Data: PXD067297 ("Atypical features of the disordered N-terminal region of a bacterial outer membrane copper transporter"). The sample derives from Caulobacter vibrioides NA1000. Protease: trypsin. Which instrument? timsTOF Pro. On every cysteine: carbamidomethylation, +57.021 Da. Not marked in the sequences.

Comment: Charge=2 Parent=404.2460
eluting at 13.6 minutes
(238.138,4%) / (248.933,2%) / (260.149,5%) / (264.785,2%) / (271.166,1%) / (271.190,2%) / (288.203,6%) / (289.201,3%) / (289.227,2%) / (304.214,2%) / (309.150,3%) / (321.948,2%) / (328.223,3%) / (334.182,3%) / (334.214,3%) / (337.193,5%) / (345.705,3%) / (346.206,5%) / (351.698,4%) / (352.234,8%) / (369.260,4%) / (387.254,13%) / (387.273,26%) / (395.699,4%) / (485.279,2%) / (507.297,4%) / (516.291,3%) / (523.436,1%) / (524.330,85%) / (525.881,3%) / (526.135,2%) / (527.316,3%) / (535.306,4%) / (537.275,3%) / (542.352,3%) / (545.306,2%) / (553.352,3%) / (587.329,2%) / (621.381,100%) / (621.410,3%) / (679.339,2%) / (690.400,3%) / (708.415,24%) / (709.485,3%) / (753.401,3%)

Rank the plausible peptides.
VSPHVLR - 99%

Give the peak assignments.
288.203 = y2, 345.705 = y6-H2O 2+, 369.260 = y3-H2O, 387.273 = y3, 524.330 = y4, 621.381 = y5, 690.400 = y6-H2O, 708.415 = y6